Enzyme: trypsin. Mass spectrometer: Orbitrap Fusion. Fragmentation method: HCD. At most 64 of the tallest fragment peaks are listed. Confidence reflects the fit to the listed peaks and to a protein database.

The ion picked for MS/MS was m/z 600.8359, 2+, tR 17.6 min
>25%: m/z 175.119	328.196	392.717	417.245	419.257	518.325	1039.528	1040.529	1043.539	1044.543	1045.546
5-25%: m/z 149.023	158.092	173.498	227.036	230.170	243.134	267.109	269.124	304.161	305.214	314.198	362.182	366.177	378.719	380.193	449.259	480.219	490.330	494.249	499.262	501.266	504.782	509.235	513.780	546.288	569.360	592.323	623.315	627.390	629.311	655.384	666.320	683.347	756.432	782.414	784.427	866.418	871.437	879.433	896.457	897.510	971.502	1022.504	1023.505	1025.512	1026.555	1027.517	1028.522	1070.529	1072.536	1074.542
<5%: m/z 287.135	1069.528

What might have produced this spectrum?
[TMTpro]-NVHELER (confidence 99%)

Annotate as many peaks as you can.
y1 175.119
y2 304.161
y3 417.245
y4 546.288
y5 683.347
y6 782.414
b1 419.257
b2 518.325
b3 655.384
b4 784.427
b4²⁺ 392.717
b5 897.510
b5²⁺ 449.259
b6 1026.555
b6²⁺ 513.780
y1-NH3 158.092
y2-NH3 287.135
y5-NH3 666.320
a2 490.330
a3 627.390
a4 756.432
precursor-NH3²⁺ 592.323
internal HEL-H2O 362.182
internal VHE 366.177
internal HEL 380.193
internal HELE 509.235
tag ion 305.214

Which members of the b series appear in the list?
b1, b2, b3, b4, b5 and b6.